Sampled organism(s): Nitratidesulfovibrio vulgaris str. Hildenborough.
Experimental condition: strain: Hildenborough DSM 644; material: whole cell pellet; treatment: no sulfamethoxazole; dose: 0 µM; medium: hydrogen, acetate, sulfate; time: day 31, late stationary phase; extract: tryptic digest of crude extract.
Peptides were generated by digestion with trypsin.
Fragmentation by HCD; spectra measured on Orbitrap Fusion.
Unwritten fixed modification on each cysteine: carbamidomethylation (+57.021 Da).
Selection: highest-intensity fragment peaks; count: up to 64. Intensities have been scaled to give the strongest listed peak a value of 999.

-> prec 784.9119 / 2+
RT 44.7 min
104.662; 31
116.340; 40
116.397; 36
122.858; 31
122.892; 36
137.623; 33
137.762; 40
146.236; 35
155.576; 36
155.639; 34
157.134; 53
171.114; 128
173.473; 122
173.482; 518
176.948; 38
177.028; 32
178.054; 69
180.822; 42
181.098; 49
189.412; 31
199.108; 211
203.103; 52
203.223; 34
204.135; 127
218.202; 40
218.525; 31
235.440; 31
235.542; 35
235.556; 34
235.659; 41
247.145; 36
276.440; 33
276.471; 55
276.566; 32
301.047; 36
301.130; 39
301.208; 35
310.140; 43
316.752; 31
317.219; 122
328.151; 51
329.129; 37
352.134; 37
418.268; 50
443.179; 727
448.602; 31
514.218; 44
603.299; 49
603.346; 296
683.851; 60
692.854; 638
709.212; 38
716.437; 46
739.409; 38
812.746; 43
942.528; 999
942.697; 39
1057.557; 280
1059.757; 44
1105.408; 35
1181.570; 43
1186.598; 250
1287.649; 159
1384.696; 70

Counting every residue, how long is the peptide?
Number of residues: 15.

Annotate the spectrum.
204.135 y2 +GK
317.219 y3 +L
418.268 y4 +T
603.346 y6 +GQ
716.437 y7 +I
942.528 y9 +PE
1057.557 y10 +D
1186.598 y11 +E
1287.649 y12 +T
1384.696 y13 +P
692.854 y13 2+
683.851 y13-H2O 2+
157.134 a2
171.114 int(IG)
181.098 int(PT-H2O)
199.108 int(PT)
310.140 int(PTE-H2O)
328.151 int(PTE)
443.179 int(PTED)

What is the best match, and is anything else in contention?
LAPTEDPEIGQTLGK 0.99